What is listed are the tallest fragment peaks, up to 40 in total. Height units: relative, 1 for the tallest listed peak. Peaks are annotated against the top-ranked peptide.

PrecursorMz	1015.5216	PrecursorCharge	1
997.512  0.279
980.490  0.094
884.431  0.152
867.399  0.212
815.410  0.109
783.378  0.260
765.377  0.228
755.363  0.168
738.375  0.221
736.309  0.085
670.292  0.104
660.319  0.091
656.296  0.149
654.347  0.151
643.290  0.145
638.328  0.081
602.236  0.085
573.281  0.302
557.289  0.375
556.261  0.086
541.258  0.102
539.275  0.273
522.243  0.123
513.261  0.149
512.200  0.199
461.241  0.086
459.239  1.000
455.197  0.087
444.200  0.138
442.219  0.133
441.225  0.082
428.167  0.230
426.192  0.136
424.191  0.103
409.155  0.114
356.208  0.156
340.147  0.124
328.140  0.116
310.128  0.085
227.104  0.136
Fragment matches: 227.104 (int(PE)), 356.208 (b3), 428.167 (int(SNPE)), 441.225 (y4-H2O), 444.200 (int(EISN)), 459.239 (y4), 539.275 (b5-H2O), 556.261 (y5-NH3), 557.289 (b5), 573.281 (y5), 643.290 (y6-NH3), 654.347 (b6), 660.319 (y6), 765.377 (b7-H2O), 783.378 (b7), 867.399 (b8-NH3), 884.431 (b8), 997.512 (p-H2O)
Candidate: LEISNPETL
Assignment confidence: 95%
PTMs: none
Chemical formula: C44H74N10O17
Theoretical neutral mass: 1014.5233 Da
Mass error: -8.9 ppm
Explained intensity: 62%
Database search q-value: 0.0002
Protein match: Disabled homolog 2-interacting protein (DAB2IP, Q5VWQ8)
Protein positions: 593-601

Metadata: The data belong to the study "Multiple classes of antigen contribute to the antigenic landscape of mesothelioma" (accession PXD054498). The sample was taken from Homo sapiens. The sample: material: pleural effusion cells; clinical group: epithelioid malignant pleural mesothelioma; extract: HLA class I peptides (W6/32 immunoprecipitation). Protease: none. Instrument = Bruker Daltonics timsTOF series.